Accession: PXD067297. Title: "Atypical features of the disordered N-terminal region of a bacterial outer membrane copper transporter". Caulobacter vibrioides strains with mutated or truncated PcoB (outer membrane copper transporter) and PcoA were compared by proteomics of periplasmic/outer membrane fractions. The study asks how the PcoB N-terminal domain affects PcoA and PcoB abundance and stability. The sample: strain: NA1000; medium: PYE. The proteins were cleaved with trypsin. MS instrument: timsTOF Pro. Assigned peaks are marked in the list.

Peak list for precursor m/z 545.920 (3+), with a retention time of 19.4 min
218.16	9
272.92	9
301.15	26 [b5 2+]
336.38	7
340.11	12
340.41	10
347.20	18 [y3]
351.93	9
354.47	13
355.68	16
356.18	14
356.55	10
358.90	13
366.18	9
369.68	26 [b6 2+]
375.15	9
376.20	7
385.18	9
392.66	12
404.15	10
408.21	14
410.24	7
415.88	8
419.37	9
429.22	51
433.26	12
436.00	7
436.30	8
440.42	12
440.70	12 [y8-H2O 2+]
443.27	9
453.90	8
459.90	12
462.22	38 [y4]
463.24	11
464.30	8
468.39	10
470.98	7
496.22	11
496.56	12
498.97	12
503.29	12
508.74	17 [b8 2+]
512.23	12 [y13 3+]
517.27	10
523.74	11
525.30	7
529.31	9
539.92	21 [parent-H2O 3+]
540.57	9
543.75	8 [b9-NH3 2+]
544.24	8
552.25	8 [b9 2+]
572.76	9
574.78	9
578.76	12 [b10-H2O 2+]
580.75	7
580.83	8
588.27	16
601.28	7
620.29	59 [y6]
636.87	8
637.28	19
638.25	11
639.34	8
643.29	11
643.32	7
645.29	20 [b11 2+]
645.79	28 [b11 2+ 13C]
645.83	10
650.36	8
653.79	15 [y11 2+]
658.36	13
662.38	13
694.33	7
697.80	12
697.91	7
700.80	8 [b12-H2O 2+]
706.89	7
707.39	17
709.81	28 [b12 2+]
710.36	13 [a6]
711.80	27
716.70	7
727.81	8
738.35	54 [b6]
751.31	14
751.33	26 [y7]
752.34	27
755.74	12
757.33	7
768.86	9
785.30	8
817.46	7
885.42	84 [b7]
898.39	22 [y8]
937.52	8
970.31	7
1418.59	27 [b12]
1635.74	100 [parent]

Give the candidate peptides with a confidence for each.
TLDRDHFMSADEAK
Est. probability: 0.99